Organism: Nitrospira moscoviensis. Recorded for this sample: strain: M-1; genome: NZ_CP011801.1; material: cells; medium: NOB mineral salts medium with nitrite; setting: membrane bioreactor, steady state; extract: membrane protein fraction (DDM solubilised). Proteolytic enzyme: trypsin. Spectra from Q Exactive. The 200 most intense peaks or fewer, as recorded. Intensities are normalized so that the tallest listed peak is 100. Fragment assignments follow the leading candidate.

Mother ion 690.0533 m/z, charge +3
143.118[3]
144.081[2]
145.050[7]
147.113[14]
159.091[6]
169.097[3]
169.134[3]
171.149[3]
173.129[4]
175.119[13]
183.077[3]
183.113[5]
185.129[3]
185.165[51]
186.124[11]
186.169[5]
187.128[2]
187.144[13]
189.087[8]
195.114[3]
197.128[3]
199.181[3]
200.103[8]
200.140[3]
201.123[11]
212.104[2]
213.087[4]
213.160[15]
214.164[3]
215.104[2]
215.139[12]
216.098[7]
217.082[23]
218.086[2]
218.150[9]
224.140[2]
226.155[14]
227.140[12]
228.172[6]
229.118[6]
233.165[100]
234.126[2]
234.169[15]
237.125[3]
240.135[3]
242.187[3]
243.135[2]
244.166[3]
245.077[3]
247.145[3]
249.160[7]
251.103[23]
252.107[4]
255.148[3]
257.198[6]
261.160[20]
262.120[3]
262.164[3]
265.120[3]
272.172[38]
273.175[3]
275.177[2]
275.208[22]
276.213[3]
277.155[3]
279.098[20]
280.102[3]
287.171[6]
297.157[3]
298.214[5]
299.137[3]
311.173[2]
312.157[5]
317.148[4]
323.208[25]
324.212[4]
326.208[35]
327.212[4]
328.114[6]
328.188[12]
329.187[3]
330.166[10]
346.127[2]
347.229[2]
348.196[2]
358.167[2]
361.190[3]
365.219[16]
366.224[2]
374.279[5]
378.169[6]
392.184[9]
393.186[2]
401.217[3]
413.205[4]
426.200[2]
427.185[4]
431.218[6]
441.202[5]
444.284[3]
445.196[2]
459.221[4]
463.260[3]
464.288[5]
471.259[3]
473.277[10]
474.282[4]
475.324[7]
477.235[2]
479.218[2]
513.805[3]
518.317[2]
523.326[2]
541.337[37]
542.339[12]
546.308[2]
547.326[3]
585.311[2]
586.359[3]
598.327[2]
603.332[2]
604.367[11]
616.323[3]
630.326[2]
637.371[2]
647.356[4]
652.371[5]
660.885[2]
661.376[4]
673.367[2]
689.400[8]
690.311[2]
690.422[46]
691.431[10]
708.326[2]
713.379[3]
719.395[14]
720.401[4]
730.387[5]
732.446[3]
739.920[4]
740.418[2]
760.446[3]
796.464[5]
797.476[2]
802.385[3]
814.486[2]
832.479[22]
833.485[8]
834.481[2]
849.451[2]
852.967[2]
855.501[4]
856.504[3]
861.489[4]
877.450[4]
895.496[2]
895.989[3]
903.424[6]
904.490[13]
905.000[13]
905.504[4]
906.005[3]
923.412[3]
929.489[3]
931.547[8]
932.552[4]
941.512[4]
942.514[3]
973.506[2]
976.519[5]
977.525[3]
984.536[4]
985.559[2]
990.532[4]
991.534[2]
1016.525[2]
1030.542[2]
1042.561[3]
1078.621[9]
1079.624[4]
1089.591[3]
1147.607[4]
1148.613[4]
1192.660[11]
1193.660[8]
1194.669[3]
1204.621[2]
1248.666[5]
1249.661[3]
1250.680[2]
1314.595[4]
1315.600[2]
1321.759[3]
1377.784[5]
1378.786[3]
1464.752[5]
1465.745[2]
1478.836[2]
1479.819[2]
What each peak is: 147.113 y1 +K, 275.208 y2 +K, 374.279 y3 +V, 475.324 y4 +T, 604.367 y5 +E, 719.395 y6 +D, 832.479 y7 +L, 931.547 y8 +V, 1078.621 y9 +F, 1192.660 y10 +N, 660.885 y11++ +K, 1377.784 y12 +G, 1478.836 y13 +T, 739.920 y13++, 796.464 y14++ +L, 904.490 y16++ +SE, 603.332 y16+++, 261.160 b2 +FI, 348.196 b3 +S, 477.235 b4 +E, 990.532 b9, 257.198 y2-H2O, 586.359 y5-H2O, 652.371 y11-NH3++, 895.496 y16-H2O++, 895.989 y16-NH3++, 459.221 b4-H2O, 730.387 b7-H2O, 973.506 b9-NH3, 233.165 a2, 287.171 int TGK, 312.157 int ISE-H2O, 328.114 int DET-H2O, 330.166 int ISE, 346.127 int DET, 361.190 int NFV, 401.217 int TGKN, 431.218 int SELT, 445.196 int DETV, 234.169 a2 13C, 262.164 b2 13C, 276.213 y2 13C, 720.401 y6 13C, 740.418 y13++ 13C, 833.485 y7 13C, 834.481 y7 13C2, 932.552 y8 13C, 991.534 b9 13C, 1079.624 y9 13C, 1193.660 y10 13C, 1194.669 y10 13C2, 1378.786 y12 13C
Likeliest peptide: FISELTGKNFVLDETVKK (confident)
Mods: none | Calculated monoisotopic mass: 2067.1252 Da | Precursor error: +6.2 ppm | Explained intensity: 32% | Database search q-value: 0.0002 | Protein match: Putative general secretion pathway protein D (NITMOv2_4575, A0A0K2GJ26) | Location: 103-120 | Organism: Nitrospira moscoviensis | Order not fixed by the main ion series: F1-I2
Likely interfering peptide: IVDYLSQTYEGKEPPKIS (3+, m/z 689.69): 213.160 b2, 328.188 b3, 347.229 y3, 444.284 y4, 541.337 y5, 984.536 y9, 1147.607 y10